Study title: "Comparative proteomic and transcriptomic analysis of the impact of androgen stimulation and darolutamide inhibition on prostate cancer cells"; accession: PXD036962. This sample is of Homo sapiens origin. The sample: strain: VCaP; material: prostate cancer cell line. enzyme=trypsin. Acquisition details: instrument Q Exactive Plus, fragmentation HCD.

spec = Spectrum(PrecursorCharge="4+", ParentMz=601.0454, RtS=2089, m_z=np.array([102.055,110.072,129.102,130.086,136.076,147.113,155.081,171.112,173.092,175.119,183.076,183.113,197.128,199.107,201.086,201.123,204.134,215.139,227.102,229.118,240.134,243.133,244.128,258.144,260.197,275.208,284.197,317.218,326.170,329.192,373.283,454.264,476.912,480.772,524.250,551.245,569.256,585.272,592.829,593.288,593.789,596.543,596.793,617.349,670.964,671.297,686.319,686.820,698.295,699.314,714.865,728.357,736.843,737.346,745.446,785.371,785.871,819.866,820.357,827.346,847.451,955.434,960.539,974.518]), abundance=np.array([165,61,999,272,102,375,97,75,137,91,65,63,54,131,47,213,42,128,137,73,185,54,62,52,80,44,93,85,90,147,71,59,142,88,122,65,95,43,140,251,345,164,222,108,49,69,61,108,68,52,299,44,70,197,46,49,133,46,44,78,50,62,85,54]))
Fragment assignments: 147.113 = y1 +K | 260.197 = y2 +L | 373.283 = y3 +L | 617.349 = y5 +ED | 745.446 = y6 +K | 974.518 = y8 +ND | 714.865 = y12^2+ | 476.912 = y12^3+ | 201.086 = b2 +EA | 129.102 = y1-H2O | 130.086 = y1-NH3 | 183.076 = b2-H2O | 569.256 = b5-H2O | 698.295 = b6-H2O | 827.346 = b7-H2O | 955.434 = b8-H2O | 819.866 = b14-H2O^2+ | 820.357 = b14-NH3^2+ | 102.055 = a1 | 173.092 = a2 | 596.543 = prec-H2O^4+ | 596.793 = prec-NH3^4+ | 326.170 = int(PEV) | 454.264 = int(KPEV)
Sequence: EAEKEEEKPEVENDKEDLLK 0.90
Molecular formula: C101H165N25O42
Precursor error: -0.8 ppm
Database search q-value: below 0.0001
Protein match: Nuclear receptor corepressor 2 (NCOR2, Q9Y618)
Protein positions: 528-547